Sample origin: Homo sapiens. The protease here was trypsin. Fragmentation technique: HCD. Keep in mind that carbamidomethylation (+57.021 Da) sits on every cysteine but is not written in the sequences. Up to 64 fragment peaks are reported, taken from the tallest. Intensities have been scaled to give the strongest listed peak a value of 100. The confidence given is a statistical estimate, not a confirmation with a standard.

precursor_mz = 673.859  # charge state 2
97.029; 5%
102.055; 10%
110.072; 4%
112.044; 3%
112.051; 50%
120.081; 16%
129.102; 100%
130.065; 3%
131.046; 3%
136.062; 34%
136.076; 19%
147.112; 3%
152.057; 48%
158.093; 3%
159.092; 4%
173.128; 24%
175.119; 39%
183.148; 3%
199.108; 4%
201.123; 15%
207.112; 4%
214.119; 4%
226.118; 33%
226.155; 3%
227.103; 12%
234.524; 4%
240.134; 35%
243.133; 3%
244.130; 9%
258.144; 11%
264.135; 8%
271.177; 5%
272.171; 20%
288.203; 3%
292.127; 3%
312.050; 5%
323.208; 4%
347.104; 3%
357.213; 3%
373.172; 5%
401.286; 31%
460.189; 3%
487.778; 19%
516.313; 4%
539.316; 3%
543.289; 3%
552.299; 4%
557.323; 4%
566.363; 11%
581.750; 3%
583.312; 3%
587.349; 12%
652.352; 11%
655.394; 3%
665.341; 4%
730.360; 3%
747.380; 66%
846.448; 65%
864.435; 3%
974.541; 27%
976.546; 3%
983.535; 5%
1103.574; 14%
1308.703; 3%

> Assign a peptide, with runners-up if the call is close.
[Carbamyl]-SLEKVCADLIR
Assignment confidence: 99%
Could also be: none in contention

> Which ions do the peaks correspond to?
102.055 (imm(E)), 131.046 (b1), 158.093 (y1-NH3), 175.119 (y1), 226.118 (b2-H2O), 240.134 (internal EK-H2O), 243.133 (internal LE), 244.130 (b2), 258.144 (internal EK), 271.177 (y2-NH3), 288.203 (y2), 347.104 (internal CAD), 357.213 (internal EKV), 373.172 (b3), 401.286 (y3), 460.189 (internal CADL), 487.778 (y8^2+), 516.313 (y4), 543.289 (y9-H2O^2+), 552.299 (y9^2+), 583.312 (b5-NH3), 587.349 (y5), 665.341 (precursor-NH3^2+), 730.360 (y6-NH3), 747.380 (y6), 846.448 (y7), 974.541 (y8), 1103.574 (y9)

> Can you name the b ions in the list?
b1, b2 and b3.

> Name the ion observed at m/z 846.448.
At m/z 846.448: y7, corresponding to the last 7 residues (VCADLIR), charge 1+.

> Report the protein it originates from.
Small ribosomal subunit protein uS10 (RPS20, P60866), residues 31 to 41.